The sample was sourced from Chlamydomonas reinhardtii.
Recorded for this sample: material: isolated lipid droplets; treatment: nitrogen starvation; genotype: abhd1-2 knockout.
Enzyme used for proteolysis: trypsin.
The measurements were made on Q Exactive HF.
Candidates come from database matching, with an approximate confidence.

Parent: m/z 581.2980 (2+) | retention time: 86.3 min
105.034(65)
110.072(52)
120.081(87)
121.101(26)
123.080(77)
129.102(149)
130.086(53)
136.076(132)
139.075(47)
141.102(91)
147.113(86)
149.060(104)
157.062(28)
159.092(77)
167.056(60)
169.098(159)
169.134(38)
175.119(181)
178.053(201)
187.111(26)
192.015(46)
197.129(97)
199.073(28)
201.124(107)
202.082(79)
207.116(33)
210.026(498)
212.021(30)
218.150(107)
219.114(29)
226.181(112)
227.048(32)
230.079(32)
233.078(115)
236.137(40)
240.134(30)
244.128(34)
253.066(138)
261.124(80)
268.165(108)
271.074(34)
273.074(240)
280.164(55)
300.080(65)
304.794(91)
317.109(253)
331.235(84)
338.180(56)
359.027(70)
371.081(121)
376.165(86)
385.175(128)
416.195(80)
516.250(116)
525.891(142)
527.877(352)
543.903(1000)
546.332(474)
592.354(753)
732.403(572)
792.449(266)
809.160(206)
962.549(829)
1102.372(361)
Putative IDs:
#1 SNDLWTNLAK: very high
PTMs: none; Formula: C51H80N14O17; Cleavages seen: 7 of 9; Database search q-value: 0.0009; Protein: Protein kinase domain-containing protein (CHLRE_08g379500v5, A0A2K3DHY5); Precursor neutral mass: 1160.581 Da
Peak labels:
129.102 y1-H2O
130.086 y1-NH3
147.113 y1
159.092 W immonium
201.124 y2-NH3
202.082 b2
218.150 y2
300.080 b3-NH3
317.109 b3
331.235 y3
546.332 y5
732.403 y6